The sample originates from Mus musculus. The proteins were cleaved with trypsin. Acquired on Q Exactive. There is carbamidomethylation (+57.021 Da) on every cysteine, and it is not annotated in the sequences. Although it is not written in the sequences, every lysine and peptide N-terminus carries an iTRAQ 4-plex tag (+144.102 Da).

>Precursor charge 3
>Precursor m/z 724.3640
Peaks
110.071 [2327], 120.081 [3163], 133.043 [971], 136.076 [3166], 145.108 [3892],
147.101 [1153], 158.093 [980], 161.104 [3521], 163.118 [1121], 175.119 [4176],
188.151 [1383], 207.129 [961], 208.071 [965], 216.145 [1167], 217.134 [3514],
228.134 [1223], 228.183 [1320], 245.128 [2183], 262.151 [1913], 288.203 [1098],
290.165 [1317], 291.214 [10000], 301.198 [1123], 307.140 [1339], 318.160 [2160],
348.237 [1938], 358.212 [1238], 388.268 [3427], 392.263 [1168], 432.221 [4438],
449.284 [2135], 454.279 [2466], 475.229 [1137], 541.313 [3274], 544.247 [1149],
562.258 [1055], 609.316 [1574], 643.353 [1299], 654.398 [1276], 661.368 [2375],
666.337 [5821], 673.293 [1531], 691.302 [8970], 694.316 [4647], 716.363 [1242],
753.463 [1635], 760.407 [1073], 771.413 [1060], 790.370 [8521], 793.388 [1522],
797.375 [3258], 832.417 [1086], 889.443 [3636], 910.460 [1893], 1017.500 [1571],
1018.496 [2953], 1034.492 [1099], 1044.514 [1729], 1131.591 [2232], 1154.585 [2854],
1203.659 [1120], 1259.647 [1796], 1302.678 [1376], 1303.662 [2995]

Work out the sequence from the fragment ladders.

The precursor appears at m/z 724.3640 with charge 3+; its neutral mass is 2170.070 Da.

Stepping through the y ions from the C-terminus, beginning from water plus a proton (19.018):
y1 291.214: +272.196 = K(+144.10)
y2 392.263: +101.049 = T
y3 449.284: +57.021 = G
y4 609.316: +160.032 = C(+57.02)
y5 666.337: +57.021 = G
y6 797.375: +131.038 = M
y7 910.460: +113.085 = L/I
y9 1154.585: +244.125 = a gap that could be F + P, or L/I + M
Last y ion to whole peptide (MH+): 1016.49 = an unread stretch

b-ion ladder, read starting at the N-terminus, from a single proton (1.007):
b? 475.229: +474.222 = an unread stretch
b? 562.258: +87.029 = S
b? 691.302: +129.044 = E
b? 790.370: +99.068 = V
b? 889.443: +99.073 = V
b? 1017.500: +128.057 = Q

That gives <474.222>SEVVQ<244.125>LMGCGTK; these steps do not settle the rest. I and L are not distinguished.

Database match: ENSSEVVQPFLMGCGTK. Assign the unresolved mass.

Gap 474.222 -> (+144.10)-ENS (474.220)
Gap 244.125 -> PF (244.121)
Calculated mass 2170.064 Da; observed 2170.070 Da.

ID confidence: secure, 99%
Peak labels: y1 (291.214), y2 (392.263), y3 (449.284), y4 (609.316), y5 (666.337), y6 (797.375), y7 (910.460), y9 (1154.585), b3 (475.229), b4 (562.258), b5 (691.302), b6 (790.370), b7 (889.443), b8 (1017.500), b4-H2O (544.247), b5-H2O (673.293), internal PFL (358.212), F immonium (120.081), C(cam) immonium (133.043), cleaved tag (145.108)